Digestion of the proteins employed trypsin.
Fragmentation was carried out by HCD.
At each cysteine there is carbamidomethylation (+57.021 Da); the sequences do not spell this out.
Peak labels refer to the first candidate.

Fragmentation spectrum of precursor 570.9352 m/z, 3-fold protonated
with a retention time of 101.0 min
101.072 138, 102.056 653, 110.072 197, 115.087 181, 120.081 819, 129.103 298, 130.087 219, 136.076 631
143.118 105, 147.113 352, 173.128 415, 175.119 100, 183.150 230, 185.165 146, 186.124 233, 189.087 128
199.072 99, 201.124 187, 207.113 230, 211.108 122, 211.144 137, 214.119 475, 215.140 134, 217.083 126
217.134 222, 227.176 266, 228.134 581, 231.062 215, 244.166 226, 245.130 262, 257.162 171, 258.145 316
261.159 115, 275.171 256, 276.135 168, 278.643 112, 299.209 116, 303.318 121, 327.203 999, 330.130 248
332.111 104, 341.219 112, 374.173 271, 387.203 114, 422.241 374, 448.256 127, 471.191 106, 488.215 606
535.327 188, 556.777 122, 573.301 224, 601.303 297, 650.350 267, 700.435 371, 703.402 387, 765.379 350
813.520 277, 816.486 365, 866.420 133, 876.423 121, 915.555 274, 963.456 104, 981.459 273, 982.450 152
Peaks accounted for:
| m/z | ion |
|---|---|
| 147.11 | y1 |
| 275.17 | y2 |
| 422.24 | y3 |
| 535.33 | y4 |
| 650.35 | y5 |
| 765.38 | y6 |
| 866.42 | y7 |
| 981.46 | y8 |
| 245.13 | b2 |
| 374.17 | b3 |
| 488.22 | b4 |
| 601.30 | b5 |
| 129.10 | y1-H2O |
| 130.09 | y1-NH3 |
| 257.16 | y2-H2O |
| 258.15 | y2-NH3 |
| 963.46 | y8-H2O |
| 471.19 | b4-NH3 |
| 217.13 | a2 |
| 573.30 | a5 |
| 332.11 | int DTD |
| 101.07 | Imm-Q |
| 102.06 | Imm-E |
| 120.08 | Imm-F |
Proposed peptide: PFENLEDTDDIFQK
How sure: 0.99
Competing matches: none close
Mods: none; Chemical formula: C76H111N17O28; Intensity explained: 43%; Bond coverage: 12 of 13; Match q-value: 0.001; Observed mass: 1709.784 Da; Specificity: one end was not made by the enzyme; Residues whose order the peaks leave open: P1-F2